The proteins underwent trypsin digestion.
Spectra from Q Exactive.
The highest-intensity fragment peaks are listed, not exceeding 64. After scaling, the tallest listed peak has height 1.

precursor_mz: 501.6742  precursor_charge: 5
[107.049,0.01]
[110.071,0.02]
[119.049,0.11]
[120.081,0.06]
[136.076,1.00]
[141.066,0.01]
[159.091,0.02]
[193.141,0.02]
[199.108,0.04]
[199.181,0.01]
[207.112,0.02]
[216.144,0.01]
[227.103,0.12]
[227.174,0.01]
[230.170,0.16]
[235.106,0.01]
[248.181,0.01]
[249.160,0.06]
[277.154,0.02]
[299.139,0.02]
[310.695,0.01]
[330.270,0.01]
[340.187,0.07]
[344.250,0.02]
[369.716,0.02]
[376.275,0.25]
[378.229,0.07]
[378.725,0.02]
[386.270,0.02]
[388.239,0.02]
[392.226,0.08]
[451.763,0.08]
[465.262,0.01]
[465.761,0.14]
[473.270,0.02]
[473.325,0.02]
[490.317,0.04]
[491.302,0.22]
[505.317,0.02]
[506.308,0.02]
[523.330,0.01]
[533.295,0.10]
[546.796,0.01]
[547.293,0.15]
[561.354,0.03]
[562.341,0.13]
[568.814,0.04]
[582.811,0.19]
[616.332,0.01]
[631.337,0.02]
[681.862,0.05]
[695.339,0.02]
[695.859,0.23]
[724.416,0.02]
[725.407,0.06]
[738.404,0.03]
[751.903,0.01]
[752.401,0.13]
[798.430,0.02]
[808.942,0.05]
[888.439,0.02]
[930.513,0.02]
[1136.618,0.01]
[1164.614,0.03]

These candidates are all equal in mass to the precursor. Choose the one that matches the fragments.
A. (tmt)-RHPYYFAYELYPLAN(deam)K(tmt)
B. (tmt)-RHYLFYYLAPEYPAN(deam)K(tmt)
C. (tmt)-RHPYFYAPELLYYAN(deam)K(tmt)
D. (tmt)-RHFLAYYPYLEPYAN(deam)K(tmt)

Candidate C. In terms of matched b and y ions, the counts are 10 for A, 5 for B, 17 for C and 6 for D.

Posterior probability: 0.95
Matched peaks: y1 = 376.275 | y2 = 491.302 | y3 = 562.341 | y4 = 725.407 | b1 = 386.270 | b2 = 523.330 | b3^2+ = 310.695 | b4^2+ = 392.226 | b5 = 930.513 | b5^2+ = 465.761 | b6^2+ = 547.293 | b7 = 1164.614 | b7^2+ = 582.811 | b8^2+ = 631.337 | b9^2+ = 695.859 | b10^2+ = 752.401 | b11^2+ = 808.942 | b2-18 = 505.317 | b2-17 = 506.308 | a7 = 1136.618 | PE-28 internal = 199.108 | LL-28 internal = 199.181 | YA-28 internal = 207.112 | PE internal = 227.103 | LL internal = 227.174 | YA internal = 235.106 | LY-28 internal = 249.160 | LY internal = 277.154 | PEL internal = 340.187 | PELLY internal = 616.332 | imm H = 110.071 | imm F = 120.081 | imm Y = 136.076 | whole tag = 230.170